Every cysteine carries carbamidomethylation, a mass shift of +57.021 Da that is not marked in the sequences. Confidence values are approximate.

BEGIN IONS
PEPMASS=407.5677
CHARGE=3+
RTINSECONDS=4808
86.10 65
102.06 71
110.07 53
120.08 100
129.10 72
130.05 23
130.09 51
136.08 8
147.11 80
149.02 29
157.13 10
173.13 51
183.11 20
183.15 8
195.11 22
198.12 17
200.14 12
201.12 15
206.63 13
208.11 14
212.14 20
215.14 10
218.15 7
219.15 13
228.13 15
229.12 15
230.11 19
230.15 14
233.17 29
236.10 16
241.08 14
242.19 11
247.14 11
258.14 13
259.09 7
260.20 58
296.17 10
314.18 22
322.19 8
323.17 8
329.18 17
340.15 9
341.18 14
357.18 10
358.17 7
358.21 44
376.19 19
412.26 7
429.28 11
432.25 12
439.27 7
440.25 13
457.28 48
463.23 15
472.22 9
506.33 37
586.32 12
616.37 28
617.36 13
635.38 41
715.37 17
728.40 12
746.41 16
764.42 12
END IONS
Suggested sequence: KTQVEEVFLK
How sure: 0.99
Could also be: -
Modified residues: none | Matched intensity: 68% | Backbone bonds with an ion: 7 of 9 | Order not fixed by the main ion series: K1-T2, V7-F8
Peaks accounted for: 86.10 = imm L/I; 102.06 = imm E; 120.08 = imm F; 129.10 = y1-H2O; 130.09 = y1-NH3; 147.11 = y1; 200.14 = int. QV-CO; 201.12 = int. VE-CO; 212.14 = b2-H2O; 219.15 = int. VF-CO; 228.13 = int. QV; 229.12 = int. VE; 230.11 = int. TQ; 230.15 = b2; 241.08 = int. EE-H2O; 242.19 = y2-H2O; 247.14 = int. VF; 259.09 = int. EE; 260.20 = y2; 329.18 = int. TQV; 341.18 = b3-NH3; 357.18 = int. QVE; 358.21 = b3; 376.19 = int. EVF; 429.28 = a4; 432.25 = y7^2; 439.27 = b4-H2O; 440.25 = b4-NH3; 457.28 = b4; 506.33 = y4; 586.32 = b5; 617.36 = y5-H2O; 635.38 = y5; 715.37 = b6; 746.41 = y6-H2O; 764.42 = y6

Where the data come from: The sample: organism: Helicobacter pylori. Protease: trypsin.